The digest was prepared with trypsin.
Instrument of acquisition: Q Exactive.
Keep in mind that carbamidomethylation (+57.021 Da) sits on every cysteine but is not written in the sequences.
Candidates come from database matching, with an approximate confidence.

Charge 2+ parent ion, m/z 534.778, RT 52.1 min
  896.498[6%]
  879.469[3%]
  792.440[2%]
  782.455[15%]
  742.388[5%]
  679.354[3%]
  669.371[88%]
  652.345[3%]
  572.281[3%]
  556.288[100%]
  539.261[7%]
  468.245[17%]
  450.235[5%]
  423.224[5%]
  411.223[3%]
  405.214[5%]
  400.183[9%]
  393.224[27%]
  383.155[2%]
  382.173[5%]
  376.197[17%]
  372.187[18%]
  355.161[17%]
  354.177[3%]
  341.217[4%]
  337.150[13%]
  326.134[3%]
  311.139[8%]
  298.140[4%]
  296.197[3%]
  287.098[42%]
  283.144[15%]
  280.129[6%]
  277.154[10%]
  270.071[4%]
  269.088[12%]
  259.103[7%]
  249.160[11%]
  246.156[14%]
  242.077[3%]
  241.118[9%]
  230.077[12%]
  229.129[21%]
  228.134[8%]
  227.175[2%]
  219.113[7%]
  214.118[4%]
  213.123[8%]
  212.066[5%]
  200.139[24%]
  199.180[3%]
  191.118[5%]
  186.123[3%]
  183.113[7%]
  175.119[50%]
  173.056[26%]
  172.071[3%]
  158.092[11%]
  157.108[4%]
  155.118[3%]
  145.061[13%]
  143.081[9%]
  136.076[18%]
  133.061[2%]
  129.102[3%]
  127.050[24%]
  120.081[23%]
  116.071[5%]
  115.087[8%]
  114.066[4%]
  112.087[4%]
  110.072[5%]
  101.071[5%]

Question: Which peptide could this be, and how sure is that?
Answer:
1) GDNLLYFAR (secure)

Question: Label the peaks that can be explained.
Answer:
y1: 175.119
y2: 246.156
y3: 393.224
y4: 556.288
y5: 669.371
y6: 782.455
y7: 896.498
b2: 173.056
b3: 287.098
b4: 400.183
y1-18: 157.108
y1-17: 158.092
y2-17: 229.129
y3-17: 376.197
y4-17: 539.261
y5-17: 652.345
y7-17: 879.469
b3-18: 269.088
b3-17: 270.071
b4-18: 382.173
b4-17: 383.155
a2: 145.061
a3: 259.103
a4: 372.187
internal FA-28: 191.118
internal LL-28: 199.180
internal NL-28: 200.139
internal FA: 219.113
internal LL: 227.175
internal NL: 228.134
internal DN: 230.077
internal LY-28: 249.160
internal LY: 277.154
internal YF-28: 283.144
internal YF: 311.139
internal NLL: 341.217
immonium R-17: 112.087
immonium F: 120.081
immonium Y: 136.076

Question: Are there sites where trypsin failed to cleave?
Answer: None present.